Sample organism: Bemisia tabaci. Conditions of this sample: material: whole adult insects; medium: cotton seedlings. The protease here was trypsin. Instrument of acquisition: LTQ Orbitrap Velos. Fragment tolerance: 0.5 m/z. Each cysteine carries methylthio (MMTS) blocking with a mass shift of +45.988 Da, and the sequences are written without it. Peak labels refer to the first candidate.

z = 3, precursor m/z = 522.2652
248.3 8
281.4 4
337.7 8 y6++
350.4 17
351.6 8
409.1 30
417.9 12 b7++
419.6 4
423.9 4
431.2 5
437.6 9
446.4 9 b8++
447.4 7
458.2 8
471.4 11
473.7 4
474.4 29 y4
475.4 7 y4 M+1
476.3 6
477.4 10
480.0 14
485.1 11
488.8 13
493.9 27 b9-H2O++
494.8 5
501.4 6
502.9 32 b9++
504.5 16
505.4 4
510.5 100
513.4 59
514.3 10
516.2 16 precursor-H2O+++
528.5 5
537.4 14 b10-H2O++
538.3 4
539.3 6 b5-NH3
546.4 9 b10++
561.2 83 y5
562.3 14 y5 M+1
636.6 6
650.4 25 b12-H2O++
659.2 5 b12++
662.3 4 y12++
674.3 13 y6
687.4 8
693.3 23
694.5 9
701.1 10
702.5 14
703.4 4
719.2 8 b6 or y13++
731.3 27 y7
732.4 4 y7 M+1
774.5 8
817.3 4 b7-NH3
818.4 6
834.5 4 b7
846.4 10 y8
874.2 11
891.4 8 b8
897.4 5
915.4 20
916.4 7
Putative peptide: QLKDAYDGLSPETK
Assignment confidence: almost certain, 99%
Runners-up: n/a
Chemical formula: C68H109N17O25 | Calculated monoisotopic mass: 1563.7781 Da | Share of listed intensity explained: 42% | Bonds covered: 7 of 13 | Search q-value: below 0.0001 | Protein match: Uncharacterized protein (BEMITA_LOCUS3668, A0A9P0A4H1) | Protein positions: 54-67 | Species: Bemisia tabaci | Precursor neutral mass: 1563.774 Da